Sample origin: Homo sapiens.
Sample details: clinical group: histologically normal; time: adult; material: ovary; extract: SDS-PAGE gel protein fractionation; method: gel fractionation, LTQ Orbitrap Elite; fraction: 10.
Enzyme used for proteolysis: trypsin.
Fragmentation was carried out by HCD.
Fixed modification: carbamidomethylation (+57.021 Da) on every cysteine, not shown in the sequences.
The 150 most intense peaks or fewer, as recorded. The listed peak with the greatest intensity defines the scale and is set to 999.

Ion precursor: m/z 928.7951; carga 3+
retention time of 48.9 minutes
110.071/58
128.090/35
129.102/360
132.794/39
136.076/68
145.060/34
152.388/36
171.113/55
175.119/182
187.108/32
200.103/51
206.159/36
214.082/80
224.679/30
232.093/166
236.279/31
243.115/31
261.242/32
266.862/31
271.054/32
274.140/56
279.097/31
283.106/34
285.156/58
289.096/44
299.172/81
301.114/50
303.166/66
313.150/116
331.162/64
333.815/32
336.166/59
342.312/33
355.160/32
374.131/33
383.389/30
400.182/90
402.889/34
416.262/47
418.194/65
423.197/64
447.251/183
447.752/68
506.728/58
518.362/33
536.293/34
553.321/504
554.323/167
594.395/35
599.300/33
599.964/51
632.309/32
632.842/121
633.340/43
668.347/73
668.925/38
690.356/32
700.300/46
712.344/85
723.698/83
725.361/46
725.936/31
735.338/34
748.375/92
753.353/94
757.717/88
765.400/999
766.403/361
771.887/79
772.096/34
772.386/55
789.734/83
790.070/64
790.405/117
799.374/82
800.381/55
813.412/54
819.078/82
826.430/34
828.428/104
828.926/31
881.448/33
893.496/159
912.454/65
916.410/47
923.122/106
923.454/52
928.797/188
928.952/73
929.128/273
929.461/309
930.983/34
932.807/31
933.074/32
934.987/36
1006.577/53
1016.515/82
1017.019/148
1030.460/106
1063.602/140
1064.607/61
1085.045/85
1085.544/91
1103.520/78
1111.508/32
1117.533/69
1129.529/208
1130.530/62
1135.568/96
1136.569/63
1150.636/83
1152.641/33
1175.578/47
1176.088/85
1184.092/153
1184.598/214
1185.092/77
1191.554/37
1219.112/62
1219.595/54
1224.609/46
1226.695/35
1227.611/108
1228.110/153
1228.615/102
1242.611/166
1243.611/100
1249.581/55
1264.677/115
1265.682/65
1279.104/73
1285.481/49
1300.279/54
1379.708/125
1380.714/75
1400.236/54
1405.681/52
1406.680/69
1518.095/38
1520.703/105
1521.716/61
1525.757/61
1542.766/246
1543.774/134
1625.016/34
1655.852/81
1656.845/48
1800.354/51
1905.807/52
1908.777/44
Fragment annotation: 175.119 [y1 +R]; 416.262 [y3 +IQ]; 553.321 [y4 +H]; 668.347 [y5 +D]; 765.400 [y6 +P]; 893.496 [y7 +K]; 447.251 [y7^2+]; 1006.577 [y8 +L]; 1063.602 [y9 +G]; 1150.636 [y10 +S]; 1264.677 [y11 +N]; 632.842 [y11^2+]; 1379.708 [y12 +D]; 690.356 [y12^2+]; 1542.766 [y13 +Y]; 771.887 [y13^2+]; 1655.852 [y14 +I]; 828.428 [y14^2+]; 934.987 [y16^2+ +NV]; 1016.515 [y17^2+ +Y]; 1085.045 [y18^2+ +H]; 1135.568 [y19^2+ +T]; 1184.092 [y20^2+ +P]; 1227.611 [y21^2+ +S]; 145.060 [b2 +SG]; 232.093 [b3 +S]; 331.162 [b4 +V]; 418.194 [b5 +S]; 753.353 [b8 +PTH]; 916.410 [b9 +Y]; 1030.460 [b10 +N]; 1129.529 [b11 +V]; 1242.611 [b12 +I]; 1405.681 [b13 +Y]; 1520.703 [b14 +D]; 536.293 [y4-17]; 748.375 [y6-17]; 1175.578 [y20-17^2+]; 214.082 [b3-18]; 313.150 [b4-18]; 400.182 [b5-18]; 735.338 [b8-18]; 506.728 [b10-18^2+]; 1111.508 [b11-18]; 1224.609 [b12-18]; 303.166 [a4]; 725.361 [a8]; 923.122 [prec-17^3+]; 928.797 [prec^3+]; 171.113 [int GL]; 187.108 [int SV]; 274.140 [int SVS]; 279.097 [int YD]; 336.166 [int PTH]; 374.131 [int DNSG]; 423.197 [int SPTH]; 712.344 [int PTHYNV]; 110.071 [H immonium]; 136.076 [Y immonium]; 447.752 [y7^2+ 13C]; 554.323 [y4 13C]; 633.340 [y11^2+ 13C]; 766.403 [y6 13C]; 772.386 [y13^2+ 13C]; 828.926 [y14^2+ 13C]; 923.454 [prec-17^3+ 13C]; 929.128 [prec^3+ 13C]; 929.461 [prec^3+ 13C2]; 1017.019 [y17^2+ 13C]; 1064.607 [y9 13C]; 1085.544 [y18^2+ 13C]; 1130.530 [b11 13C]; 1176.088 [y20-17^2+ 13C]; 1184.598 [y20^2+ 13C]; 1185.092 [y20^2+ 13C2]; 1228.110 [y21^2+ 13C]; 1228.615 [y21^2+ 13C2]; 1243.611 [b12 13C]; 1265.682 [y11 13C]; 1380.714 [y12 13C]; 1406.680 [b13 13C]; 1521.716 [b14 13C]; 1543.774 [y13 13C]; 1656.845 [y14 13C]
Sequences that fit:
- SGSVSPTHYNVIYDNSGLKPDHIQR (99%)
Modifications: none
Mass error: +0.3 ppm
Backbone bonds with an ion: 22 of 24
Neutral mass: 2783.363 Da
Residues the ladder does not order: S1-G2, I23-Q24